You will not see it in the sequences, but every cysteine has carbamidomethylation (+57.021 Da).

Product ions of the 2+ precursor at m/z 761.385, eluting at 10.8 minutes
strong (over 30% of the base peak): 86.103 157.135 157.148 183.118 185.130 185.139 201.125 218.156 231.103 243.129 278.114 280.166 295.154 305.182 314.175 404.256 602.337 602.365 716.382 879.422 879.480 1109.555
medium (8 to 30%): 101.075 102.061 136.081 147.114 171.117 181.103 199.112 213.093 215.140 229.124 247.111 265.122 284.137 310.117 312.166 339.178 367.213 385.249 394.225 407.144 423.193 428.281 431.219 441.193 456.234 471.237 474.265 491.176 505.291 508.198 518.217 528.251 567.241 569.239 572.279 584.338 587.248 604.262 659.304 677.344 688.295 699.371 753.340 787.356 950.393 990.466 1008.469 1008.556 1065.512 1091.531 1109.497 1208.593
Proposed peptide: ALEVTEYNPTVSAK - 50%; alternatively AIEVTEYNPTVSAK - 50%
The I/L forms fit the peaks equally well.
Neutral mass: 1520.755 Da
Labelled peaks under the best match:
b2	185.130
a2	157.135
b3	314.175
y3	305.182
y6	602.337
y10	1109.555
y4	404.256
y2-NH3	201.125
y8	879.480
y2	218.156
y7	716.382
y11	1208.593
y6-H2O	584.338
y5	505.291
y1	147.114
y8-H2O²⁺	431.219
y9	1008.469
y7-NH3	699.371
y9-H2O	990.466
y10-H2O	1091.531

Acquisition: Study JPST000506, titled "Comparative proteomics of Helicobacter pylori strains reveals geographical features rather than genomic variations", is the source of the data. Recorded for this sample: organism: Helicobacter pylori. The sample was digested using trypsin.